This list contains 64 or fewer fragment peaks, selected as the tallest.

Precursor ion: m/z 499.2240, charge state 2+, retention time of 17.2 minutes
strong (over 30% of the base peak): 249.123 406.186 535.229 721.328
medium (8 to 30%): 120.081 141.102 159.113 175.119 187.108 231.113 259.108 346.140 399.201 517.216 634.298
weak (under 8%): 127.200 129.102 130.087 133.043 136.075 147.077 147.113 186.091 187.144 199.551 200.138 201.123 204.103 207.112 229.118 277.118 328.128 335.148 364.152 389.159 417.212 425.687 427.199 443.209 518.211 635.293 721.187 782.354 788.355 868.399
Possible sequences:
1. EFSVEAC(cam)R [near certain, 99%]
Chemical formula: C41H64N12O15S
Theoretical neutral mass: 996.4335 Da
Error: -0.0 ppm
Share of listed intensity explained: 76%
Bonds covered: 7 of 7
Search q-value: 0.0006
Observed mass: 996.433 Da
Order not shown by the fragments: none
Annotation: 120.081 Imm-F, 133.043 Imm-C(cam), 159.113 internal SV-28, 175.119 y1, 187.108 internal SV, 201.123 internal VE-28, 229.118 internal VE, 249.123 a2, 259.108 b2-18, 277.118 b2, 335.148 y2, 346.140 b3-18, 364.152 b3, 389.159 y3-17, 406.186 y3, 517.216 y4-18, 535.229 y4, 634.298 y5, 721.328 y6, 868.399 y7

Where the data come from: Peptides were generated by digestion with trypsin. MS2 fragmentation method: HCD.